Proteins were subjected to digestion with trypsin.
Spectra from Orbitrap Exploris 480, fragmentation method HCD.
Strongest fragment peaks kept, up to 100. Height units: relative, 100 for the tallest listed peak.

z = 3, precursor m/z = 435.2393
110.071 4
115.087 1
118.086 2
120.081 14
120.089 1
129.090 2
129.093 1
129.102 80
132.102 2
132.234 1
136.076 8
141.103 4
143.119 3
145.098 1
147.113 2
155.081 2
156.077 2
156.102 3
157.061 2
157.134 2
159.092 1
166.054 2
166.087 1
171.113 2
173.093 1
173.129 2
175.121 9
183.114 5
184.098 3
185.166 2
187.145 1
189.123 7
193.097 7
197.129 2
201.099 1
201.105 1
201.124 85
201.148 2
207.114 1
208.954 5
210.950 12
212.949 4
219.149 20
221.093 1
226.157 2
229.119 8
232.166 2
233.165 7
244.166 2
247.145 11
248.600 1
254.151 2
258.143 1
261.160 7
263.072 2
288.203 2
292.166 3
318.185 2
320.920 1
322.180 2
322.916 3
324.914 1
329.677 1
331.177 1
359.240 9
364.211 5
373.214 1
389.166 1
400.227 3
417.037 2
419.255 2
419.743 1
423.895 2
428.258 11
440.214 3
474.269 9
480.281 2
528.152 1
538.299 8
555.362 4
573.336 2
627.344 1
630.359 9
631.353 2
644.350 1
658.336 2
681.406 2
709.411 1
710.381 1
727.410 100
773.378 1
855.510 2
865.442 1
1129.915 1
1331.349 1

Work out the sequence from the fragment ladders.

The precursor at m/z 435.2393 with charge 3+ has a neutral mass of 1302.696 Da.

The y ions, taken from the C-terminus, build up from water plus a proton (19.018):
y1 175.121: +156.103 = R
y2 288.203: +113.082 = L/I
y3 359.240: +71.037 = A
y4 474.269: +115.029 = D
y5 573.336: +99.067 = V
y6 630.359: +57.023 = G
y7 727.410: +97.051 = P
y8 855.510: +128.100 = K
From: last y ion; to: whole peptide (MH+); difference: 448.19 = a stretch that the mass alone does not identify

These singly charged ions give only part of the sequence: [448.19 Da]KPGVDALR. L is written for L/I.

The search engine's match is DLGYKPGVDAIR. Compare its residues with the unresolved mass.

Gap 448.19 -> DLGY (448.196)
Whole peptide: calculated 1302.693 Da, measured 1302.696.

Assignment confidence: 99%
Peaks accounted for: y7 (727.410) | a2 (201.124) | y8^2+ (428.258) | y1 (175.121) | y6 (630.359) | y3 (359.240) | y4 (474.269) | y10^2+ (538.299) | imm(Y) (136.076) | b2 (229.119) | GY-CO internal (193.097) | y7^2+ (364.211) | LG-CO internal (143.119) | YK internal (292.166) | PGVDA internal (440.214) | PGV internal (254.151) | PG internal (155.081) | y8 (855.510) | y2 (288.203) | y5 (573.336) | LG internal (171.113) | KP internal (226.157) | y8-H2O^2+ (419.255) | y8-NH3^2+ (419.743) | a3 (258.143) | GY internal (221.093) | y7-H2O (709.411) | y7-NH3 (710.381)